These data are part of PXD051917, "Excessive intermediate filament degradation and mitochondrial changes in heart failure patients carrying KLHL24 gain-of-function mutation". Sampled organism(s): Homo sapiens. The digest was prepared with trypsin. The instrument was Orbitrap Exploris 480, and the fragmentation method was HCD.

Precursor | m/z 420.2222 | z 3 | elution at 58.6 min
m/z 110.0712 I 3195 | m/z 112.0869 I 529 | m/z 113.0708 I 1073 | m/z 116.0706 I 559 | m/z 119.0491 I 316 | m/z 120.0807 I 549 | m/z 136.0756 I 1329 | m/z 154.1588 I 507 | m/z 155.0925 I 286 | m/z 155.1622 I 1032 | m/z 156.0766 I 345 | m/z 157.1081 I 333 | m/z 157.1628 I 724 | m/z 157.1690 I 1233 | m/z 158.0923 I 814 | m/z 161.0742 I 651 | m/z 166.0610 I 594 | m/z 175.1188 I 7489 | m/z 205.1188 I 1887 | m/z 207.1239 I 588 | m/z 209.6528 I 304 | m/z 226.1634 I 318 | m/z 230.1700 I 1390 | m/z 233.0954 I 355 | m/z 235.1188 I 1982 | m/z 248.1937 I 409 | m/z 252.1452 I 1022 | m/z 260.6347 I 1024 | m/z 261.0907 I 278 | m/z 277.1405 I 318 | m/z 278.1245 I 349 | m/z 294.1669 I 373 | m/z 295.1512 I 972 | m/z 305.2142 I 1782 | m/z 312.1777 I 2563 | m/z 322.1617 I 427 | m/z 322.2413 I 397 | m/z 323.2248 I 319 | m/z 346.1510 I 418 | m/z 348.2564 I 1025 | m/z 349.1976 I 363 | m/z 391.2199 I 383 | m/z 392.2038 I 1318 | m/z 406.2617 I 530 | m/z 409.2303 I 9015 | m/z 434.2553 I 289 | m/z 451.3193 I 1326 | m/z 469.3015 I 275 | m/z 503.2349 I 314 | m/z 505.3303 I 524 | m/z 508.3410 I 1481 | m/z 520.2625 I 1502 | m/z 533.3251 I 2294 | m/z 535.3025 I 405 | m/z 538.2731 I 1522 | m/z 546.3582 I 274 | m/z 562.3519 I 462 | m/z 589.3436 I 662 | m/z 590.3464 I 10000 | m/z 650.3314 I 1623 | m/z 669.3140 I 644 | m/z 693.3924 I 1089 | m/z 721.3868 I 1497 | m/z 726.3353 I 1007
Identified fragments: 175.1188 = y1 +R, 312.1777 = y2 +H, 409.2303 = y3 +P, 205.1188 = y3(2+), 538.2731 = y4 +E, 669.3140 = y5 +M, 726.3353 = y6 +G, 533.3251 = b2 +(tmtpro)-DL, 590.3464 = b3 +G, 721.3868 = b4 +M, 157.1081 = y1-H2O, 158.0923 = y1-NH3, 294.1669 = y2-H2O, 295.1512 = y2-NH3, 391.2199 = y3-H2O, 392.2038 = y3-NH3, 520.2625 = y4-H2O, 260.6347 = y4-H2O(2+), 505.3303 = a2, 562.3519 = a3, 693.3924 = a4, 207.1239 = internal-PH-CO, 233.0954 = internal-ME-CO, 235.1188 = internal-PH, 261.0907 = internal-ME, 110.0712 = imm H, 112.0869 = imm R-NH3, 305.2142 = cleaved tag
Potential peptides:
* (tmtpro)-DLGMEPHR (99%)
Formula: C47[13C]7H88N14[15N]2O16S
Monoisotopic mass: 1257.6460 Da
Intensity explained: 70%
Backbone bonds with an ion: 6 of 7
From protein: Proteasome subunit beta type-1 (PSMB1, P20618)
Protein positions: 14-21
Protein's organism: Homo sapiens
Measured neutral mass: 1257.645 Da
Order not shown by the fragments: D1-L2